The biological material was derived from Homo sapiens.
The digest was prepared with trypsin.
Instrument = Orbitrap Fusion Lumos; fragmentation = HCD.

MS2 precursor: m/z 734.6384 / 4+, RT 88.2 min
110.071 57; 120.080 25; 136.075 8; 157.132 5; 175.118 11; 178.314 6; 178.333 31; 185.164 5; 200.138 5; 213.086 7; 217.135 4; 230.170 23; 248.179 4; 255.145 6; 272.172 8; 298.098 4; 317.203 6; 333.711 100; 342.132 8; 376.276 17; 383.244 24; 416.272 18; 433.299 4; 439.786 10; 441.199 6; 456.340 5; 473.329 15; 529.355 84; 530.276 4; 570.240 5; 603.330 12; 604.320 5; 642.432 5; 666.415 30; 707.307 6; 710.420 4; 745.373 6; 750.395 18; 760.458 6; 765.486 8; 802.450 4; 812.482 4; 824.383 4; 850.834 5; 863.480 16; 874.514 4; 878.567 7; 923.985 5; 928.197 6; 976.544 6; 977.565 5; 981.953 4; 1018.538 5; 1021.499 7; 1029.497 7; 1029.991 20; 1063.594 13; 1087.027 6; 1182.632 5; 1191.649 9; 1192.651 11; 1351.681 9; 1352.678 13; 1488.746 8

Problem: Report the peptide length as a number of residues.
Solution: The peptide is 23 residues long.

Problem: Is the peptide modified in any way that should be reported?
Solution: Yes, list a TMT 6/10/11-plex tag on the N-terminus and carbamidomethylation on C13.

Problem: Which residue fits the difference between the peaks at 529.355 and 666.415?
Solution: The separation is 137.060, consistent with histidine (H) at residue mass 137.059.

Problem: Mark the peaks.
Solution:
y(1)	175.118
y(2)	272.172
y(5)	603.330
y(6)	750.395
y(7)	863.480
y(9)	1063.594
y(10)	1191.649
y(11)	1351.681
y(12)	1488.746
y(17)++	1029.497
b(1)	317.203
b(2)	416.272
b(3)	529.355
b(4)	666.415
b(4)++	333.711
b(5)	765.486
b(5)++	383.244
b(6)	878.567
b(6)++	439.786
y(2)-NH3	255.145
internal PD	213.086
internal HC(+57.02)	298.098
internal PDE	342.132
internal PDEV	441.199
internal PDEVE	570.240
Imm-H	110.071
Imm-F	120.080
intact tag	230.170
y(10) isotope	1192.651
y(11) isotope	1352.678

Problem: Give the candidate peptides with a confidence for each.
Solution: (+229.16)-SVIHVLPDEVEHC(+57.02)QSILFSMLPR (0.99)

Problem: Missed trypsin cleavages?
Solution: None present.

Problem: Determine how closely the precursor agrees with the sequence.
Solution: Theoretical m/z 734.6397; mass error -1.8 ppm.

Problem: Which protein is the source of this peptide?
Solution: Phosphorylase b kinase regulatory subunit alpha, liver isoform (PHKA2, P46019), residues 226 to 248.